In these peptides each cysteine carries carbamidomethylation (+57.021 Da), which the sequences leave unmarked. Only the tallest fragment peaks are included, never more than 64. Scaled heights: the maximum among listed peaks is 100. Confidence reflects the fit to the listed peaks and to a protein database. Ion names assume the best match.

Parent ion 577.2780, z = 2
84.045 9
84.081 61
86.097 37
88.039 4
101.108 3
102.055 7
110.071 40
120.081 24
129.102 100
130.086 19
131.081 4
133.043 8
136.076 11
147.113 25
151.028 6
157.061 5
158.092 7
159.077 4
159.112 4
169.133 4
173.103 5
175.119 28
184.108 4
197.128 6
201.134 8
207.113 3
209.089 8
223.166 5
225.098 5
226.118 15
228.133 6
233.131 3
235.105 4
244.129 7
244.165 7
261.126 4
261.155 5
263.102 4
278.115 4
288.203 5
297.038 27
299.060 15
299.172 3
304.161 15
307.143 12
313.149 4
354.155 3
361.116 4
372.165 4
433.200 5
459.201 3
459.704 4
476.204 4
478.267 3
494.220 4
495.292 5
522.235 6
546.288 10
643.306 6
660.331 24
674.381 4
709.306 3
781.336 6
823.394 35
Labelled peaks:
y1: 175.119
y2: 304.161
y3: 433.200
y4: 546.288
y5: 660.331
y6: 823.394
b4: 494.220
y1-NH3: 158.092
y5-NH3: 643.306
b3-H2O: 313.149
imm. E-H2O: 84.045
imm. K-NH3: 84.081
imm. L/I: 86.097
imm. D: 88.039
imm. K: 101.108
imm. E: 102.055
imm. Y: 136.076
Potential peptides:
* SDKYNIEER (0.99)
PTMs: none
Elemental formula: C48H76N14O19
Precursor error: +0.3 ppm
Matched intensity: 37%
Backbone bonds with an ion: 6 of 8
Order taken from the database: S1-K3

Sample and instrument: Sample source (organism): Schistosoma mansoni. Conditions of this sample: material: male head; time: adult, 45 days after mouse infection; sex: male. Cleavage enzyme: trypsin.